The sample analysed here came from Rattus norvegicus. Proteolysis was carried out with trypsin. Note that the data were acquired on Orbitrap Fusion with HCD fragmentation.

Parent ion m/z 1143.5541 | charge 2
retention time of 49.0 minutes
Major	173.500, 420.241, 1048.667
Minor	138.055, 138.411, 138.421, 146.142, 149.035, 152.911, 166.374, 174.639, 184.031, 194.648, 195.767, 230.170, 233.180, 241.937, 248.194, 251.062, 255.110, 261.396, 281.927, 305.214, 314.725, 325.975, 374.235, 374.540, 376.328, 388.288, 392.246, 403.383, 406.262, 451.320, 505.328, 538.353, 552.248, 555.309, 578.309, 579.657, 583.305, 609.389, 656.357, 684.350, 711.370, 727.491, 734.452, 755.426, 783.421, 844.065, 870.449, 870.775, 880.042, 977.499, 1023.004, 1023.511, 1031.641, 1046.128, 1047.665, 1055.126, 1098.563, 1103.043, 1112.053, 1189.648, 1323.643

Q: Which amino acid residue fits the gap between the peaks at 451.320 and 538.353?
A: The gap comes to 87.033. The residue that fits is serine (S), residue mass 87.032.

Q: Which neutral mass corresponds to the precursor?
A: The m/z less the proton mass (1.00728), all multiplied by 2, is 2285.094 Da.

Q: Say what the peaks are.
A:
  420.24 b1
  451.32 y1
  305.21 whole tag
  609.39 y3
  538.35 y2
  583.31 b2
  392.25 a1
  870.45 b5
  1098.56 b7
  684.35 b3
  783.42 b4
  555.31 a2
  755.43 a4
  656.36 a3

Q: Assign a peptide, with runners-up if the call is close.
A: (+304.21)-DYTVSLDSDM(+15.99)DDASK(+304.21) (secure)

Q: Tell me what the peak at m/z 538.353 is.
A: The peak at m/z 538.353 is the ion y2, which here means the last 2 residues (SK), charge 1+.

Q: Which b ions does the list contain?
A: b1, b2, b3, b4, b5 and b7.

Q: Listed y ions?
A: y1, y2 and y3.